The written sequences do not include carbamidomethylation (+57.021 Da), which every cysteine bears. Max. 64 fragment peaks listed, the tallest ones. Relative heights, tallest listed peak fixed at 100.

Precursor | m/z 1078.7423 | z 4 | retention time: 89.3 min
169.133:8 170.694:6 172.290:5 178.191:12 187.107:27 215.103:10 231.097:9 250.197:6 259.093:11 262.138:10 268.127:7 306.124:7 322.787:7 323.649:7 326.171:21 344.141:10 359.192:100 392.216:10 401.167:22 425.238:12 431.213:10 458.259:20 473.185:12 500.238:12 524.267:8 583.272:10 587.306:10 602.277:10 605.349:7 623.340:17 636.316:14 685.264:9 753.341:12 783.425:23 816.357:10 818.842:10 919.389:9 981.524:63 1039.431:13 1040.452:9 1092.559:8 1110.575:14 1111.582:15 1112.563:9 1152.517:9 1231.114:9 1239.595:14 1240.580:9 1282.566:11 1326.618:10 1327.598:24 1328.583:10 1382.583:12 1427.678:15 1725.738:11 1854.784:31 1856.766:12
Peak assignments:
359.192  y3
981.524  y9
1854.784  b17
187.107  a2
783.425  y7
401.167  internal-PSTD
326.171  internal-PVE
458.259  y4
623.340  internal-PTPVEV
1427.678  y13
1111.582  y10 iso1
1110.575  y10
1239.595  y11
425.238  internal-PVEV
473.185  b4
259.093  internal-EE
1725.738  b16
392.216  y7++
587.306  y5
431.213  internal-TELS
1326.618  y12
344.141  b3
215.103  b2
818.842  b15-H2O++
816.357  b7
262.138  y2
231.097  internal-ET
685.264  b6-H2O
1092.559  y10-H2O
524.267  internal-PTPVE
Assignment: DVEETELSAEHSPETAEPSTDVTSTELTSEEPTPVEVPDK
ID confidence: 90%
Close rivals: nothing close
Mods: none; Elemental formula: C180H283N43O79; Intensity explained: 67%; Bonds covered: 16 of 39; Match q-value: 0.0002; Protein: Microfibrillar-associated protein 3-like (MFAP3L, O75121); Precursor neutral mass: 4310.940 Da

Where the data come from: Species: Homo sapiens. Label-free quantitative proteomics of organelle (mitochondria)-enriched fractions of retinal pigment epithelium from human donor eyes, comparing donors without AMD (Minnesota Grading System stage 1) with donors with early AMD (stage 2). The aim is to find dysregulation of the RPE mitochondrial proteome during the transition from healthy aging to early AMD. Sample details: material: retinal pigment epithelium, organelle-enriched fraction; clinical group: no AMD (Minnesota Grading System stage 1). Peptides were produced with trypsin as the protease. The instrument used was Orbitrap Fusion Lumos.